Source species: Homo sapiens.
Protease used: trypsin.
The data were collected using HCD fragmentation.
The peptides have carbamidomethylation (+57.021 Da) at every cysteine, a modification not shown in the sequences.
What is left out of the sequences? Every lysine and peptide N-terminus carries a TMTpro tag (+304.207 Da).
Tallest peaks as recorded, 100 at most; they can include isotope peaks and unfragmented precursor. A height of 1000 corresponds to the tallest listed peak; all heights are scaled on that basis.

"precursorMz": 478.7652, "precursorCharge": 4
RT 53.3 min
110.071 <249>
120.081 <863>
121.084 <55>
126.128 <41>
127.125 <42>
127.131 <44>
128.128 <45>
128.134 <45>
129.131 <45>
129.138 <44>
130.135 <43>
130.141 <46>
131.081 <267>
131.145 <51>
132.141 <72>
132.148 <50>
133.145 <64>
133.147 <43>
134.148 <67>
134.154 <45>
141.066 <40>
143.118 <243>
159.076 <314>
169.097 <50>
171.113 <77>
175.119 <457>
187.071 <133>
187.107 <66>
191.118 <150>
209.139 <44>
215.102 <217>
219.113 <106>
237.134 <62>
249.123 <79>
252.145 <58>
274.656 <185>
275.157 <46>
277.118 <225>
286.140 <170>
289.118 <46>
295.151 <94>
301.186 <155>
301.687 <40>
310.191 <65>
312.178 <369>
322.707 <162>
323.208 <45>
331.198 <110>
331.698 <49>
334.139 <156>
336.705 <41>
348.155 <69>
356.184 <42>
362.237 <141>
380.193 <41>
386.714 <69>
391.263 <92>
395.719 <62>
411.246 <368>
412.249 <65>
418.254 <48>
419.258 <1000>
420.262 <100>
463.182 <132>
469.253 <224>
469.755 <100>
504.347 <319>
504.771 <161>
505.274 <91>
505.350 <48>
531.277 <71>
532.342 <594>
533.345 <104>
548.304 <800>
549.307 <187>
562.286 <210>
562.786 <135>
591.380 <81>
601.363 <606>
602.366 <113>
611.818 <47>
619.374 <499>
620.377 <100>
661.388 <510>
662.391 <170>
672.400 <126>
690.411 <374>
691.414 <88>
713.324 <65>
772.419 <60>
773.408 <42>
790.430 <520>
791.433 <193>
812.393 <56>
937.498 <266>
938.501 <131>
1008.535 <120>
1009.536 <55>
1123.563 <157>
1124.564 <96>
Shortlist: {"GGLSAVDAFEIHVHR": "very high, 99%"}
Modified residues: only the fixed ones
Calculated monoisotopic mass: 1911.0287 Da
Error: +1.5 ppm
Bond coverage: 14 of 14
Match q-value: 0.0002
Protein's organism: Homo sapiens
Neutral mass: 1911.032 Da
Residues the ladder does not order: none
What each peak is: H immonium at 110.071, F immonium at 120.081, F immonium iso1 at 121.084, tag reporter at 126.128, tag reporter at 127.125, tag reporter at 127.131, tag reporter at 128.128, tag reporter at 128.134, tag reporter at 129.131, tag reporter at 129.138, tag reporter at 130.135, tag reporter at 130.141, int(SA-CO) at 131.081, tag reporter at 131.145, tag reporter at 132.141, tag reporter at 132.148, tag reporter at 133.145, tag reporter at 133.147, tag reporter at 134.148, tag reporter at 134.154, int(SA-H2O) at 141.066, int(GL-CO) at 143.118, int(SA) at 159.076, int(GL) at 171.113, y1 at 175.119, int(DA) at 187.071, int(VD-CO) at 187.107, int(AF-CO) at 191.118, int(HV-CO) at 209.139, int(VD) at 215.102, int(AF) at 219.113, int(HV) at 237.134, int(FE-CO) at 249.123, y4 2+ at 274.656, y4 2+ iso1 at 275.157, int(FE) at 277.118, int(AVD) at 286.140, y2-NH3 at 295.151, y2 at 312.178, y5 2+ at 331.198, y5 2+ iso1 at 331.698, int(DAF) at 334.139, int(AFE) at 348.155, b1 at 362.237, int(EIH) at 380.193, y6-H2O 2+ at 386.714, a2 at 391.263, y6 2+ at 395.719, y3 at 411.246, y3 iso1 at 412.249, b2 at 419.258, b2 iso1 at 420.262, int(DAFE) at 463.182, y7 2+ at 469.253, y7 2+ iso1 at 469.755, a3 at 504.347, y8 2+ at 504.771, y8 2+ iso1 at 505.274, a3 iso1 at 505.350, y4-NH3 at 531.277, b3 at 532.342, b3 iso1 at 533.345, y4 at 548.304, y4 iso1 at 549.307, y9 2+ at 562.286, y9 2+ iso1 at 562.786, a4 at 591.380, b4-H2O at 601.363, b4-H2O iso1 at 602.366, y10 2+ at 611.818, b4 at 619.374, b4 iso1 at 620.377, y5 at 661.388, y5 iso1 at 662.391, b5-H2O at 672.400, b5 at 690.411, b5 iso1 at 691.414, y6-H2O at 772.419, y6-NH3 at 773.408, y6 at 790.430, y6 iso1 at 791.433, y7 at 937.498, y7 iso1 at 938.501, y8 at 1008.535, y8 iso1 at 1009.536, y9 at 1123.563, y9 iso1 at 1124.564